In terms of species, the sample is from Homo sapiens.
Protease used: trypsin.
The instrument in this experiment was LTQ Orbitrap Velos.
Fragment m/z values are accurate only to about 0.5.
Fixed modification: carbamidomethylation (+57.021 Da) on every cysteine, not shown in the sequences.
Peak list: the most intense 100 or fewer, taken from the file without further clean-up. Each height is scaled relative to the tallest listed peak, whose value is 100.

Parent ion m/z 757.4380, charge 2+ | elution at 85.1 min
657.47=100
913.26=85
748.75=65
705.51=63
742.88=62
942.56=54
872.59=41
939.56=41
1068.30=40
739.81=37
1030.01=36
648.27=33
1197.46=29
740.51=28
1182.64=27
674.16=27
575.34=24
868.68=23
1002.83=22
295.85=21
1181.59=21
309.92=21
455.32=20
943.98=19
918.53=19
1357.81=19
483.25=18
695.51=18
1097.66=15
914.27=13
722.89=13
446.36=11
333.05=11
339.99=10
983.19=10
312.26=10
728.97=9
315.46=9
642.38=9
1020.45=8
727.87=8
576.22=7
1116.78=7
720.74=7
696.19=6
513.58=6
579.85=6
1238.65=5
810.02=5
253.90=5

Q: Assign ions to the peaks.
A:
| m/z | ion |
|---|---|
| 333.05 | y3 |
| 446.36 | y4 |
| 575.34 | y5 |
| 872.59 | y8 |
| 728.97 | y13(2+) |
| 513.58 | b5 |
| 642.38 | b6 |
| 868.68 | b8 |
| 939.56 | b9 |
| 1181.59 | b11 |
| 1238.65 | y11-H2O |
| 748.75 | parent-H2O(2+) |
| 576.22 | y5 M+1 |

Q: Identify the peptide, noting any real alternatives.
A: GLSVREILAELTGR
ID confidence: 98%
Close rivals: none in contention

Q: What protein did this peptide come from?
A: Pyruvate dehydrogenase E1 component subunit alpha, somatic form, mitochondrial (PDHA1, P08559), residues 128 to 141.

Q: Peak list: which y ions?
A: y3, y4, y5, y8 and y13.

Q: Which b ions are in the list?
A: b5, b6, b8, b9 and b11.